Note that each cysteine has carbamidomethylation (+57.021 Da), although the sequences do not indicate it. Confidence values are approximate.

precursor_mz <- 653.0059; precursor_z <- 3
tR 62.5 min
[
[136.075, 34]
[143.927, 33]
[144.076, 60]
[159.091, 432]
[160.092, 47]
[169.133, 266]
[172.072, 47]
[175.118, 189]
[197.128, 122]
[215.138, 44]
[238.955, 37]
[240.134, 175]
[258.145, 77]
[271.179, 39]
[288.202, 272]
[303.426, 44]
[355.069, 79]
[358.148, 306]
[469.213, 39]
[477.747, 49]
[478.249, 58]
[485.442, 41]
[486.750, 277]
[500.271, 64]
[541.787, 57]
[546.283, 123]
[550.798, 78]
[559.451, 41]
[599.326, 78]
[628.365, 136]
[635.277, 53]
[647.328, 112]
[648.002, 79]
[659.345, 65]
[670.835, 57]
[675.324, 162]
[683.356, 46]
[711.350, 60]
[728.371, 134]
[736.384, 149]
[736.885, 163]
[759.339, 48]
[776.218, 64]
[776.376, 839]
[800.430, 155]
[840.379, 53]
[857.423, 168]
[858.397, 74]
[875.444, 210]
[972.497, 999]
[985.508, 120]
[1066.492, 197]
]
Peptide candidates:
1) NGWKLEEKPVTEEELR [very strong, 99%]
Modifications: none
Molecular formula: C86H137N23O29
Share of listed intensity explained: 85%
Neutral mass: 1955.996 Da
Order not fixed by the main ion series: N1-G2
Fragment assignments:
175.118: y1
288.202: y2
546.283: y4
675.324: y5
776.376: y6
875.444: y7
972.497: y8
486.750: y8++
550.798: y9++
736.384: y12++
800.430: y13++
172.072: b2
358.148: b3
599.326: b5
728.371: b6
857.423: b7
985.508: b8
541.787: b9++
271.179: y2-NH3
477.747: y8-H2O++
670.835: y11-H2O++
469.213: b4-NH3
711.350: b6-NH3
840.379: b7-NH3
144.076: a2
647.328: prec-NH3+++
169.133: PV-CO internal
197.128: PV internal
240.134: EK-H2O internal
258.145: EK internal
500.271: KLEE internal
159.091: Imm-W
160.092: Imm-W M+1
478.249: y8-H2O++ M+1
736.885: y12++ M+1

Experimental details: The biological material was derived from Bacillus atrophaeus ATCC 9372. Sample conditions: strain: ATCC 9372; material: spores; extract: SDS-PAGE single band, trypsin digest. Protein digestion was performed with trypsin. The instrument used was Q Exactive HF.